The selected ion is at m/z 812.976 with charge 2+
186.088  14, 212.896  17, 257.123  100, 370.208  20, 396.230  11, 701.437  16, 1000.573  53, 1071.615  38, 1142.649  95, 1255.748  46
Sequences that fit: {"ANALIAAGLEGVKLER": "strong"}
Modified residues: none | Explained intensity: 93% | Observed mass: 1623.937 Da
Annotated peaks:
186.088  14 [b2], 212.896  17 [?], 257.123  100 [b3], 370.208  20 [b4], 396.230  11 [?], 701.437  16 [y6], 1000.573  53 [y9], 1071.615  38 [y10], 1142.649  95 [y11], 1255.748  46 [y12]

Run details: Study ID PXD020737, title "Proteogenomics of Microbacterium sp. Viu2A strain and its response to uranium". Sample species: Microbacterium sp. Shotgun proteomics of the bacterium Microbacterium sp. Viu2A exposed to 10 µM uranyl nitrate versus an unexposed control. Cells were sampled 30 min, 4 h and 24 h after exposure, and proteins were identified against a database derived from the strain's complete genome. Experimental condition: strain: Viu2A. The sample was digested using trypsin. Acquisition was done on Q Exactive HF.